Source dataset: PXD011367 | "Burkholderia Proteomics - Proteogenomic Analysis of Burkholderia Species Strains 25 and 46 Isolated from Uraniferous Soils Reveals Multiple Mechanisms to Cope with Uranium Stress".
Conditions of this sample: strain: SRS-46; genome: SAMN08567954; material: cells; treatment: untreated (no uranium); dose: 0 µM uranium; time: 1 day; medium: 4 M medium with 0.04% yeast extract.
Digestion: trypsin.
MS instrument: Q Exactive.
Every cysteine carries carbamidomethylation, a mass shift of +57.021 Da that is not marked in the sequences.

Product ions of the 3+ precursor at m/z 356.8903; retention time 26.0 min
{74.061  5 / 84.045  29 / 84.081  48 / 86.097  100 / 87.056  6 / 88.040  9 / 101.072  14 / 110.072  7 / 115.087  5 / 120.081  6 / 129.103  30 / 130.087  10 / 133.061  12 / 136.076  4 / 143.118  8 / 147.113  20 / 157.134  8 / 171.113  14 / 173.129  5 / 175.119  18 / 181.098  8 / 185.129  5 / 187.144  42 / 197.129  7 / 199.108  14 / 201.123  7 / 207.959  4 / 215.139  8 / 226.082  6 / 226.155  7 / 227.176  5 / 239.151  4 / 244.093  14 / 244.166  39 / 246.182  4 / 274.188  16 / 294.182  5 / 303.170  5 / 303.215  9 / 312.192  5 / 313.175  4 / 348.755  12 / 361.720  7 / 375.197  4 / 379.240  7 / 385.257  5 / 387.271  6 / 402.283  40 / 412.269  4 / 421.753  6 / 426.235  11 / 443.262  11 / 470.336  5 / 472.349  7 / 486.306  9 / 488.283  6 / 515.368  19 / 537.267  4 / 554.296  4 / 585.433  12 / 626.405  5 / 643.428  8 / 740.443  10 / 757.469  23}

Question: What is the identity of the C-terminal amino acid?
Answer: Lysine, i.e. K.

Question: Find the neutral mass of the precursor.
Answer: Using (m/z − 1.00728) × 3, the mass is 1067.649 Da.

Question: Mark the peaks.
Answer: 147.113 [y1]; 74.061 [y1++]; 303.215 [y2]; 402.283 [y3]; 515.368 [y4]; 643.428 [y5]; 757.469 [y6]; 379.240 [y6++]; 486.306 [y8++]; 199.108 [b2]; 312.192 [b3]; 426.235 [b4]; 554.296 [b5]; 129.103 [y1-H2O]; 130.087 [y1-NH3]; 385.257 [y3-NH3]; 626.405 [y5-NH3]; 740.443 [y6-NH3]; 181.098 [b2-H2O]; 294.182 [b3-H2O]; 537.267 [b5-NH3]; 171.113 [a2]; 187.144 [internal TI-CO]; 197.129 [internal TI-H2O]; 215.139 [internal TI]; 84.045 [imm. Q-NH3]; 84.081 [imm. K-NH3]; 86.097 [imm. L/I]; 87.056 [imm. N]; 101.072 [imm. Q]

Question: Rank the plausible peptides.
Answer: PTINQLVRK
Confidence: 99%
Not ruled out: none found

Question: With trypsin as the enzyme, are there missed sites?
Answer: missed=1; after R8.

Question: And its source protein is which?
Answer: Small ribosomal subunit protein uS12 (rpsL, A0A081V0Z1, Burkholderia cepacia), residues 2 to 10; the same sequence is also encoded elsewhere (other genes: 1).

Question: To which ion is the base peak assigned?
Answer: The ion imm. L/I gives the peak at m/z 86.097; it corresponds to the immonium ion of leucine or isoleucine.

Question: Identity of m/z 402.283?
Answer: m/z 402.283 represents y3, namely the last 3 residues (VRK), charge 1+.